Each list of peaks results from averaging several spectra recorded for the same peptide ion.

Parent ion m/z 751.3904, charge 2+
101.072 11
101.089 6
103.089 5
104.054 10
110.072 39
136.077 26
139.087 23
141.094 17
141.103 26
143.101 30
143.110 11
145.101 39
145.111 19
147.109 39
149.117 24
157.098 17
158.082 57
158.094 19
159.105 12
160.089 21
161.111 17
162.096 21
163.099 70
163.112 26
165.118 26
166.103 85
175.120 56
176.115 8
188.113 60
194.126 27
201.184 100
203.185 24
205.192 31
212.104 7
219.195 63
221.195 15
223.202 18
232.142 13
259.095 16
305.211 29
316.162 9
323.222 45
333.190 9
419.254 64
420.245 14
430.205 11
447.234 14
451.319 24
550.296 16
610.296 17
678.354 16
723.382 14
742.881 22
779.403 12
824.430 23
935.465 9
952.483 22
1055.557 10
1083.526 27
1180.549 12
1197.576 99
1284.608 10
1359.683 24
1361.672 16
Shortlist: {"(+304.21)-NMQTLYNTGR": "99%"}
PTMs: an iTRAQ 8-plex tag on the N-terminus
Molecular formula: C56[13C]7H104N19[15N]O20S
Calculated monoisotopic mass: 1500.7662 Da
From protein: Fructose-bisphosphate aldolase class 1 (fbaB, P0A991)
Residues: 52-61
Peaks accounted for:
ion	m/z
y1	175.12
y2	232.14
y3	333.19
y4	447.23
y5	610.30
y6	723.38
y7	824.43
y8	952.48
y9	1083.53
b1	419.25
b2	550.30
b3	678.35
b4	779.40
b6	1055.56
y1-NH3	158.09
y3-NH3	316.16
y4-NH3	430.21
y8-NH3	935.47
precursor-NH3(2+)	742.88
imm(Q)	101.07
imm(M)	104.05
imm(Y)	136.08
intact tag	305.21

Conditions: The specimen is from Escherichia coli. Fragmentation = HCD.